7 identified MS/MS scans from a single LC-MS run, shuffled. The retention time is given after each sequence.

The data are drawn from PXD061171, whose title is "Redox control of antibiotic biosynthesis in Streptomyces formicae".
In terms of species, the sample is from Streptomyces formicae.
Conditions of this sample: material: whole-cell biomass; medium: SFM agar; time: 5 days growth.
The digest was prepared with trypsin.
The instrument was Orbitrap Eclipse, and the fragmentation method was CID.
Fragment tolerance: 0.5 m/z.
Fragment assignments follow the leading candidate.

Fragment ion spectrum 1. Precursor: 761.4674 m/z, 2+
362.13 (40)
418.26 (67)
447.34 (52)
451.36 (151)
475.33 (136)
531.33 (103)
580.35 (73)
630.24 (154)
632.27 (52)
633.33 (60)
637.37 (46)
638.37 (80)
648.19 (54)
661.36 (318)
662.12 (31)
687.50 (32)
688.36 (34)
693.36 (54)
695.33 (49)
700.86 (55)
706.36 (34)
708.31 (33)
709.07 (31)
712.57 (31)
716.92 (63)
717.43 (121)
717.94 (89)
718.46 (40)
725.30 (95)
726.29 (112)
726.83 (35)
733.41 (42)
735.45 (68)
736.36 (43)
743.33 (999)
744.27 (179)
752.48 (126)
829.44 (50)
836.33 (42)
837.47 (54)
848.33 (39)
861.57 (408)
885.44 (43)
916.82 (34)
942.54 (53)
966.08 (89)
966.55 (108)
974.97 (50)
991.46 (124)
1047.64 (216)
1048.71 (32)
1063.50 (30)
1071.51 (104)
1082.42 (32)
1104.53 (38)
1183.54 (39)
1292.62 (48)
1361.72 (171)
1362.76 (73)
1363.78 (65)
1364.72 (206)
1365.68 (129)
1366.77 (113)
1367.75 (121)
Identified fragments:
| m/z | ion |
|---|---|
| 362.13 | b1 |
| 447.34 | a2 |
| 451.36 | y1 |
| 475.33 | b2 |
| 580.35 | y2 |
| 633.33 | a3 |
| 661.36 | b3 |
| 693.36 | y3 |
| 752.48 | precursor-H2O^2+ |
| 829.44 | b5 |
| 861.57 | y5 |
| 942.54 | b6 |
| 1047.64 | y6 |
| 1048.71 | y6 M+1 |
| 1071.51 | b7 |
Best match: [TMTpro]-GIWPALEK[TMTpro], 95%
RT: 83.8 min

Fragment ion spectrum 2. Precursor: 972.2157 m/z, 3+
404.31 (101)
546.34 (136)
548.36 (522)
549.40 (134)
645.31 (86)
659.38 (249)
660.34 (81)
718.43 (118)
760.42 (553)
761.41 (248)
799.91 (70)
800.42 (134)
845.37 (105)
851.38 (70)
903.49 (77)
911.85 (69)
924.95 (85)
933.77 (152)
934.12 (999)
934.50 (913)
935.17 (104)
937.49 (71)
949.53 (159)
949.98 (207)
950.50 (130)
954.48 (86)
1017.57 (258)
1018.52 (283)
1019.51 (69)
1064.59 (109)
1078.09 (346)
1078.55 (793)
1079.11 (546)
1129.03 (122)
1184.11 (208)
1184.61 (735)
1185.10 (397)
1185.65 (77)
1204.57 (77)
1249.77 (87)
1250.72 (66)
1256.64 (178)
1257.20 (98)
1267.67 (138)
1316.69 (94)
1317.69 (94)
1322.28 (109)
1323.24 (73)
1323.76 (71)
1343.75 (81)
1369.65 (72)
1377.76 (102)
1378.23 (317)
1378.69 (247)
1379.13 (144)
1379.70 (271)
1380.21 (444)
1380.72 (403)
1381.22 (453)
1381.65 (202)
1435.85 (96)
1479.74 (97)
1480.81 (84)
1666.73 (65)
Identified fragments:
| m/z | ion |
|---|---|
| 404.31 | b1 |
| 546.34 | b3 |
| 548.36 | y2 |
| 549.40 | y2 M+1 |
| 645.31 | y3-H2O |
| 659.38 | b4 |
| 660.34 | b4 M+1 |
| 718.43 | y8^2+ |
| 760.42 | y4 |
| 761.41 | y4 M+1 |
| 800.42 | y9^2+ |
| 845.37 | b5 |
| 934.12 | b17^3+ |
| 949.98 | y11^2+ |
| 1017.57 | b7 |
| 1078.55 | b14^2+ |
| 1129.03 | y14^2+ |
| 1184.61 | b16^2+ |
| 1185.10 | y15^2+ |
| 1249.77 | y6 |
| 1250.72 | y6 M+1 |
| 1256.64 | y17^2+ |
| 1316.69 | b9 |
| 1317.69 | b9 M+1 |
| 1378.69 | y7 |
| 1435.85 | y8 |
| 1479.74 | b10 |
| 1480.81 | b10 M+1 |
Best match: [TMTpro]-VAAIWGDWLYGEGK[TMTpro]PDK[TMTpro]P, 99%
RT: 98.2 min

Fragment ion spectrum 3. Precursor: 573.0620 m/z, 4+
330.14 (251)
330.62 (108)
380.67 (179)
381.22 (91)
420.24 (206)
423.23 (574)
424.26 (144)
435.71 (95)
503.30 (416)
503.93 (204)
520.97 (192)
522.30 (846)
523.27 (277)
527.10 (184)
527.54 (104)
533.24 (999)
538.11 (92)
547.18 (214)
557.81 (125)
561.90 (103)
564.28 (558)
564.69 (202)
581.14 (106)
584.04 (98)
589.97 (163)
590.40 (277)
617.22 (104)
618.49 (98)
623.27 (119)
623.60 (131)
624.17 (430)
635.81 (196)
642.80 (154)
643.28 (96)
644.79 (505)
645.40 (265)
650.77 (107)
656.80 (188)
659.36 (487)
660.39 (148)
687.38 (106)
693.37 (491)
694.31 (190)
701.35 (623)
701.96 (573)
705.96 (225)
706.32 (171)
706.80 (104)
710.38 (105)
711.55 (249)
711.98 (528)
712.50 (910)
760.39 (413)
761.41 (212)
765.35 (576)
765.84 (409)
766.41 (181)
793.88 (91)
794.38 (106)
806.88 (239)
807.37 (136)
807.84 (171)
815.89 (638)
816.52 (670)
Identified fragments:
| m/z | ion |
|---|---|
| 420.24 | b1 |
| 423.23 | y3 |
| 424.26 | y3 M+1 |
| 503.30 | b7^2+ |
| 522.30 | y4 |
| 523.27 | y4 M+1 |
| 533.24 | y14^3+ |
| 564.28 | b3 |
| 624.17 | y17^3+ |
| 642.80 | y11^2+ |
| 644.79 | b10^2+ |
| 659.36 | y5 |
| 660.39 | y5 M+1 |
| 693.37 | b4 |
| 694.31 | b4 M+1 |
| 701.35 | b11^2+ |
| 760.39 | y6 |
| 761.41 | y6 M+1 |
| 765.35 | b12^2+ |
| 815.89 | b13^2+ |
Best match: [TMTpro]-DGSEVGRPVSLQTHVTFR, 99%
RT: 57.1 min

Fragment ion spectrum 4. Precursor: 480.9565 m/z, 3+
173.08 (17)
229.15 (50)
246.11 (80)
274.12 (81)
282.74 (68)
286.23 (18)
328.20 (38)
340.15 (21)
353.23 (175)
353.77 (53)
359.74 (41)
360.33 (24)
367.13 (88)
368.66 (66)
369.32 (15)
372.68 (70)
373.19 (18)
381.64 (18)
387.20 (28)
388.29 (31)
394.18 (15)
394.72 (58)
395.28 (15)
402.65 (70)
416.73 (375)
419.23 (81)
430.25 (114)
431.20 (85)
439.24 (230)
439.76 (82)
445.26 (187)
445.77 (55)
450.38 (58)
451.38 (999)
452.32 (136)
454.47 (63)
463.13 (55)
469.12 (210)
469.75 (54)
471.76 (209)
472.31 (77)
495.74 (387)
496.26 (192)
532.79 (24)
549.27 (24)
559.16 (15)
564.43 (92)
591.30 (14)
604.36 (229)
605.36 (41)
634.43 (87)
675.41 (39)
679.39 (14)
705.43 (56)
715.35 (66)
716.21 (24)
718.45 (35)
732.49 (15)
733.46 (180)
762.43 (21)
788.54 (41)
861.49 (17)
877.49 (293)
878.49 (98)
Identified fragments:
| m/z | ion |
|---|---|
| 282.74 | y2^2+ |
| 353.23 | b4^2+ |
| 368.66 | y4^2+ |
| 419.23 | y5^2+ |
| 430.25 | b6-H2O^2+ |
| 439.24 | b6^2+ |
| 451.38 | y1 |
| 452.32 | y1 M+1 |
| 495.74 | b7^2+ |
| 564.43 | y2 |
| 604.36 | b3 |
| 605.36 | b3 M+1 |
| 705.43 | b4 |
| 762.43 | b5 |
| 877.49 | b6 |
| 878.49 | b6 M+1 |
Best match: [TMTpro]-DALTGDLK[TMTpro], 99%
RT: 65.7 min

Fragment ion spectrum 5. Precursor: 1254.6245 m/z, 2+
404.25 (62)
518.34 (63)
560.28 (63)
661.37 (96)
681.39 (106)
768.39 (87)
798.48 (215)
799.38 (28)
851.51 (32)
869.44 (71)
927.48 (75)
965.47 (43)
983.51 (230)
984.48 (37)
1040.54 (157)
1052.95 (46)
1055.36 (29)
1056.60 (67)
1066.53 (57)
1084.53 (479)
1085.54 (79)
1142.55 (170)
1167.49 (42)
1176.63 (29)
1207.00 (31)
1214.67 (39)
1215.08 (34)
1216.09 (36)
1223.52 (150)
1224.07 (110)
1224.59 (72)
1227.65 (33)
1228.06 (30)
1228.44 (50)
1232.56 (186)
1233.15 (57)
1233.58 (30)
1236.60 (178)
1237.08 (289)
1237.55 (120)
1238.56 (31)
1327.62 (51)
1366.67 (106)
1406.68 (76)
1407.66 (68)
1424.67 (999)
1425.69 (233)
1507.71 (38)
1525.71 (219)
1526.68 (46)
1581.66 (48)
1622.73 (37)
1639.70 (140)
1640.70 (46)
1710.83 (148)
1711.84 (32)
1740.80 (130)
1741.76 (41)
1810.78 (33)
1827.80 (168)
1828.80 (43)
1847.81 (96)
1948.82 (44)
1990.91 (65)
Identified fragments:
| m/z | ion |
|---|---|
| 404.25 | b1 |
| 518.34 | b2 |
| 560.28 | y5 |
| 661.37 | y6 |
| 681.39 | b3 |
| 768.39 | b4 |
| 798.48 | y7 |
| 799.38 | y7 M+1 |
| 851.51 | b5-H2O |
| 869.44 | b5 |
| 927.48 | y8 |
| 965.47 | b6-H2O |
| 983.51 | b6 |
| 984.48 | b6 M+1 |
| 1052.95 | y19^2+ |
| 1055.36 | y9 |
| 1056.60 | a7 |
| 1066.53 | b7-H2O |
| 1084.53 | b7 |
| 1085.54 | b7 M+1 |
| 1142.55 | y10 |
| 1327.62 | y12 |
| 1366.67 | b10 |
| 1406.68 | y13-H2O |
| 1424.67 | y13 |
| 1425.69 | y13 M+1 |
| 1507.71 | y14-H2O |
| 1525.71 | y14 |
| 1526.68 | y14 M+1 |
| 1581.66 | b12 |
| 1622.73 | y15-NH3 |
| 1639.70 | y15 |
| 1640.70 | y15 M+1 |
| 1710.83 | b13 |
| 1711.84 | b13 M+1 |
| 1740.80 | y16 |
| 1741.76 | y16 M+1 |
| 1810.78 | y17-NH3 |
| 1827.80 | y17 |
| 1828.80 | y17 M+1 |
| 1847.81 | b14 |
| 1948.82 | b15 |
| 1990.91 | y18 |
Best match: [TMTpro]-VNYSTNTPGQSQEHTGTQVR, 99%
RT: 42.0 min

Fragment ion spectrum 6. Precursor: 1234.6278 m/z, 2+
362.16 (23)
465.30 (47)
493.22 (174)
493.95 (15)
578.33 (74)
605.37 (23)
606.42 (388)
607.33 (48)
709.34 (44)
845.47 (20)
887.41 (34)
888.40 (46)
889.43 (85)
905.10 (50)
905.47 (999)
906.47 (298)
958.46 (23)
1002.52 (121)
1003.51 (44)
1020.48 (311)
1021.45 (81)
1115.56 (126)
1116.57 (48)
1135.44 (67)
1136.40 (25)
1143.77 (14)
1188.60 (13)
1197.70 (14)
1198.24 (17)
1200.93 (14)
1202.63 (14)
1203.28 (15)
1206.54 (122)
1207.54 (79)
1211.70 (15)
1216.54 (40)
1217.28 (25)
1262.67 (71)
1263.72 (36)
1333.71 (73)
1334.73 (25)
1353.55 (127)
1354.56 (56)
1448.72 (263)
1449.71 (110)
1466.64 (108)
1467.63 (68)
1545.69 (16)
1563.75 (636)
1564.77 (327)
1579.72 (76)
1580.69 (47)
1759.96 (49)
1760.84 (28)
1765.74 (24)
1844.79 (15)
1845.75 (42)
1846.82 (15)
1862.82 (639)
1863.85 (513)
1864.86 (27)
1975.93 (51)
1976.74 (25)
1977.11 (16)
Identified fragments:
| m/z | ion |
|---|---|
| 362.16 | b1 |
| 465.30 | a2 |
| 493.22 | b2 |
| 578.33 | a3 |
| 606.42 | b3 |
| 607.33 | b3 M+1 |
| 709.34 | y6 |
| 887.41 | y8-H2O |
| 888.40 | y8-NH3 |
| 889.43 | b6 |
| 905.47 | y8 |
| 906.47 | y8 M+1 |
| 1002.52 | b7 |
| 1003.51 | b7 M+1 |
| 1020.48 | y9 |
| 1021.45 | y9 M+1 |
| 1115.56 | b8 |
| 1116.57 | b8 M+1 |
| 1135.44 | y10 |
| 1136.40 | y10 M+1 |
| 1206.54 | y11 |
| 1207.54 | y11 M+1 |
| 1262.67 | b9 |
| 1263.72 | b9 M+1 |
| 1333.71 | b10 |
| 1334.73 | b10 M+1 |
| 1353.55 | y12 |
| 1354.56 | y12 M+1 |
| 1448.72 | b11 |
| 1449.71 | b11 M+1 |
| 1466.64 | y13 |
| 1467.63 | y13 M+1 |
| 1545.69 | b12-H2O |
| 1563.75 | b12 |
| 1564.77 | b12 M+1 |
| 1579.72 | y14 |
| 1580.69 | y14 M+1 |
| 1759.96 | b14 |
| 1760.84 | b14 M+1 |
| 1765.74 | y16 |
| 1844.79 | y17-H2O |
| 1845.75 | y17-NH3 |
| 1862.82 | y17 |
| 1863.85 | y17 M+1 |
Best match: [TMTpro]-GMIPGEILFADDPVSFNEGR, 99%
RT: 99.6 min

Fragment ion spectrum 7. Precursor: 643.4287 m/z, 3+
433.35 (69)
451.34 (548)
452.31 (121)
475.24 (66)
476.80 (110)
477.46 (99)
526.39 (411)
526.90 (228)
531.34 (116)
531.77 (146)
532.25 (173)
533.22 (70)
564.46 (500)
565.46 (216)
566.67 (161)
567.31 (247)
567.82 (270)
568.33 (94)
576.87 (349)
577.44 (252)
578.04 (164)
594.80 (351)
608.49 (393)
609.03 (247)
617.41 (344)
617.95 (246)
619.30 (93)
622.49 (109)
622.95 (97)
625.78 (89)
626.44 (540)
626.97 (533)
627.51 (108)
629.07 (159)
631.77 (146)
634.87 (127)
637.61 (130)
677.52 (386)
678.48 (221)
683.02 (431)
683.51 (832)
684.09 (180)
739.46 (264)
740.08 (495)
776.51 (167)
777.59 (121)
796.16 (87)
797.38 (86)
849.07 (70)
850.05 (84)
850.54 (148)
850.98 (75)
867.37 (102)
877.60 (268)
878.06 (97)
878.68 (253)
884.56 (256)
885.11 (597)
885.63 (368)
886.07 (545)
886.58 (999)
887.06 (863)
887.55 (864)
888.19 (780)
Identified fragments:
| m/z | ion |
|---|---|
| 451.34 | y1 |
| 452.31 | y1 M+1 |
| 526.39 | b4^2+ |
| 564.46 | y2 |
| 565.46 | y2 M+1 |
| 576.87 | b5^2+ |
| 626.44 | b6^2+ |
| 637.61 | precursor-H2O^3+ |
| 677.52 | y3 |
| 678.48 | y3 M+1 |
| 683.02 | b7^2+ |
| 739.46 | b8^2+ |
| 776.51 | y4 |
| 877.60 | y5 |
Best match: [TMTpro]-K[TMTpro]QSVTVLLK[TMTpro], 99%
RT: 72.4 min